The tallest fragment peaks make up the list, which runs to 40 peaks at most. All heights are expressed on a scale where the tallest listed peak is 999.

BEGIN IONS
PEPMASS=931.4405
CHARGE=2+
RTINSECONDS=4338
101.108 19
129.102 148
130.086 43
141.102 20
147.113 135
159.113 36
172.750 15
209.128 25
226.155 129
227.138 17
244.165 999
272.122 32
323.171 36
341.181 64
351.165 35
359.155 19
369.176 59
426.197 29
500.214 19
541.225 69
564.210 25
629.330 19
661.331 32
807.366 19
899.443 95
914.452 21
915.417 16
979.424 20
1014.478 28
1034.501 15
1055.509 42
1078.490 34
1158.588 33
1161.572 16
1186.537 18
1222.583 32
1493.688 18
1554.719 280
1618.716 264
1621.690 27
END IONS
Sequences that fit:
#1 [Gln->pyro-Glu]-QASVGDVSTARPGM[Oxidation]FDPK, strong
PTMs: cyclisation to pyroglutamate on the N-terminus and oxidation on M14
Matched intensity: 89%
Bond coverage: 8 of 17
Protein match: ACB domain-containing protein (D9Q98_006846, A0A9D4YU83)
Stretches of unproven order: Q1-V4, S8-T9, A10-R11, P12-D16
Explained peaks:
* 101.108 = K immonium
* 129.102 = y(1)-H2O
* 130.086 = y(1)-NH3
* 147.113 = y(1)
* 226.155 = y(2)-H2O
* 227.138 = y(2)-NH3
* 244.165 = y(2)
* 272.122 = int VGD
* 341.181 = y(3)-H2O
* 351.165 = b(4)-H2O
* 359.155 = int SVGD
* 369.176 = b(4)
* 426.197 = b(5)
* 541.225 = b(6)
* 564.210 = int PGM[Oxidation]FD
* 629.330 = y(12)-CH4SO++
* 661.331 = y(12)++
* 807.366 = y(7)
* 899.443 = precursor-CH4SO++
* 1034.501 = y(9)
* 1055.509 = b(11)
* 1158.588 = y(11)-CH4SO
* 1222.583 = y(11)
* 1493.688 = y(14)
* 1554.719 = b(16)-CH4SO
* 1618.716 = b(16)

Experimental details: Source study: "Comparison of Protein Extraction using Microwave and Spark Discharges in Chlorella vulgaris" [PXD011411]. Sample source (organism): Chlorella vulgaris. Sample details: material: whole cells; treatment: spark discharge; extract: pellet; time: directly processed. Digest: trypsin. The spectra come from Q Exactive, and fragmentation was by HCD.